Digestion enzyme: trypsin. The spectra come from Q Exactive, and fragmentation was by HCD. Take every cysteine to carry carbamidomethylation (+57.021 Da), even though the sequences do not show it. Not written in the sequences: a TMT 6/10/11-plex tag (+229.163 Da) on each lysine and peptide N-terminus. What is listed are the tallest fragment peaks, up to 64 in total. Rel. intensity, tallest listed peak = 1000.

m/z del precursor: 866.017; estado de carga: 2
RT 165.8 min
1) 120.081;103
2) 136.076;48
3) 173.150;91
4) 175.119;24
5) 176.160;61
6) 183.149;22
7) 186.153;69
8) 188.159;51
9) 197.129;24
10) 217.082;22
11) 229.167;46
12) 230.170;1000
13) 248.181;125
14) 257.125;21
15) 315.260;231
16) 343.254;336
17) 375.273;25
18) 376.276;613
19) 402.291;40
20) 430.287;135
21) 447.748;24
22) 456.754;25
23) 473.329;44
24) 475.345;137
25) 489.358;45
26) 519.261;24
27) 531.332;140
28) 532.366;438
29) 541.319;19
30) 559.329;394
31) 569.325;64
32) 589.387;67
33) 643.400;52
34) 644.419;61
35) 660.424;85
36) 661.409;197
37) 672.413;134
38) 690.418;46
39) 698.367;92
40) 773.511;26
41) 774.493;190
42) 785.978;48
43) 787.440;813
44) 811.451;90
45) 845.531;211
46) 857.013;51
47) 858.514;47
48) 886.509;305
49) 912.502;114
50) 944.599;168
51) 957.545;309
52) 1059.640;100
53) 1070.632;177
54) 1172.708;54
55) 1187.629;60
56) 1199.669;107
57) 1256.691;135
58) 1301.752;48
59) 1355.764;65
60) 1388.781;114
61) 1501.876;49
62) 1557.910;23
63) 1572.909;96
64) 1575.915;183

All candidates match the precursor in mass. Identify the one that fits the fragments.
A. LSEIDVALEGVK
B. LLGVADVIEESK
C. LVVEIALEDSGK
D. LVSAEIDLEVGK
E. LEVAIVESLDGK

A; LSEIDVALEGVK. Compare the matched b and y ions: 21 for A, 4 for B, 4 for C, 10 for D and 6 for E.

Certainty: almost certain, 99%
Peak identities: [(230.170, "whole tag"), (787.440, "b(5)"), (376.276, "y(1)"), (532.366, "y(3)"), (559.329, "b(3)"), (343.254, "b(1)"), (957.545, "b(7)"), (886.509, "b(6)"), (315.260, "a(1)"), (845.531, "y(6)"), (661.409, "y(4)"), (774.493, "y(5)"), (1070.632, "b(8)"), (944.599, "y(7)"), (531.332, "a(3)"), (475.345, "y(2)"), (1256.691, "b(10)"), (430.287, "b(2)"), (672.413, "b(4)"), (1388.781, "y(11)"), (1199.669, "b(9)"), (1355.764, "b(11)"), (644.419, "a(4)"), (1172.708, "y(9)"), (643.400, "y(4)-H2O"), (857.013, "precursor-H2O^2"), (1301.752, "y(10)"), (858.514, "a(6)"), (402.291, "a(2)"), (217.082, "internal SE"), (541.319, "b(3)-H2O")]